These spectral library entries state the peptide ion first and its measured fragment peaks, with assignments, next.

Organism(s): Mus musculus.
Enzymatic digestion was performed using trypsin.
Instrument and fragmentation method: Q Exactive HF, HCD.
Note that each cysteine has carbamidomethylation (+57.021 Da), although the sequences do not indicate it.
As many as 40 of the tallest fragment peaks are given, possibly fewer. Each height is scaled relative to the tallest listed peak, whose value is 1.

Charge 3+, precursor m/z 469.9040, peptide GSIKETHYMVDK
```text
> 110.072 0.26 imm H
> 129.103 1.00 y1-18
> 130.087 0.41 y1-17
> 136.076 0.35 imm Y
> 147.113 0.38 y1
> 169.134 0.15
> 173.129 0.17
> 175.120 0.12
> 183.113 0.33
> 201.124 0.47
> 240.136 0.09 b3-18
> 242.186 0.12
> 262.140 0.20 y2
> 275.208 0.18
> 298.139 0.10
> 322.140 0.14
> 355.223 0.09
> 361.208 0.12 y3
> 363.201 0.20
> 369.179 0.10
> 377.198 0.16 b7(2+)
> 388.292 0.10
> 416.298 0.10
> 458.729 0.17 b8(2+)
> 460.268 0.24
> 463.897 0.19 precursor-18(3+)
> 492.251 0.15 y4
> 497.750 0.15
> 533.268 0.22
> 551.359 0.21
> 575.783 0.20 y9(2+)
> 632.389 0.11
> 639.807 0.11
> 651.305 0.12
> 655.316 0.23 y5
> 670.357 0.12
> 709.426 0.45
> 753.397 0.12 b7
> 792.392 0.10
> 896.449 0.17
```
Estimated confidence: high